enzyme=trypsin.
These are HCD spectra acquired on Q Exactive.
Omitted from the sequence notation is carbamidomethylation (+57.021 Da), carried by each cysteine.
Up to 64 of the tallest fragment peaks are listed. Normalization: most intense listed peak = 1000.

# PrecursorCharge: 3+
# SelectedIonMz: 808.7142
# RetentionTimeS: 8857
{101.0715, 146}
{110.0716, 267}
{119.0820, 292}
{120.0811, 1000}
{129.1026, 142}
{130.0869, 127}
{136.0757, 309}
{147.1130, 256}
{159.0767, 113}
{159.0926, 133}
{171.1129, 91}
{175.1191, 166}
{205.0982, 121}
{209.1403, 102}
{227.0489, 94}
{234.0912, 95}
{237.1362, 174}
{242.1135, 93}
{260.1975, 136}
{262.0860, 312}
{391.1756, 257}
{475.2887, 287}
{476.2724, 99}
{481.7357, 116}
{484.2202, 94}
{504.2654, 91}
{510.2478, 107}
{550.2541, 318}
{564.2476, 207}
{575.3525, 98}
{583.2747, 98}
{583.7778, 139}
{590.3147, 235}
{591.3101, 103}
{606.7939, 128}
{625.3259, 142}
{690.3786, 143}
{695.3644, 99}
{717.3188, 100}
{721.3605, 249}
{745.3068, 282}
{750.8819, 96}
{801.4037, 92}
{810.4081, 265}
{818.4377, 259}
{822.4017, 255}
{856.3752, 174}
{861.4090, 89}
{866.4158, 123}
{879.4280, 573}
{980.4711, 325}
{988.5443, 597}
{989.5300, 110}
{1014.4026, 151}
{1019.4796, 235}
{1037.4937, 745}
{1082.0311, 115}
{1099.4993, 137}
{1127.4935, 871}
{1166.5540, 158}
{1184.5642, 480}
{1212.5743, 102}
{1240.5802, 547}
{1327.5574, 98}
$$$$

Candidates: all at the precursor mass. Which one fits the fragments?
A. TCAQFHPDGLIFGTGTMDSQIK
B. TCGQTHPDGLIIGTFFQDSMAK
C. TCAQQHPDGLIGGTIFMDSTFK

A (TCAQFHPDGLIFGTGTMDSQIK). Count the b and y ions that match: 17 for A, 3 for B and 4 for C.

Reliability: 0.99
Assigned peaks:
- y1, 147.1130
- y2, 260.1975
- y4, 475.2887
- y5, 590.3147
- y6, 721.3605
- y7, 822.4017
- y8, 879.4280
- y9, 980.4711
- y10, 1037.4937
- y11, 1184.5642
- y20(2+), 1082.0311
- b2, 262.0860
- b6, 745.3068
- b9, 1014.4026
- b10, 1127.4935
- b10(2+), 564.2476
- b11, 1240.5802
- y1-H2O, 129.1026
- y1-NH3, 130.0869
- y8-H2O, 861.4090
- y9-H2O(2+), 481.7357
- y10-H2O, 1019.4796
- y10-H2O(2+), 510.2478
- y11-H2O, 1166.5540
- y11-H2O(2+), 583.7778
- a2, 234.0912
- a6, 717.3188
- a10, 1099.4993
- precursor(2+), 1212.5743
- internal GT, 159.0767
- internal GL, 171.1129
- internal FG, 205.0982
- imm. Q, 101.0715
- imm. H, 110.0716
- imm. F, 120.0811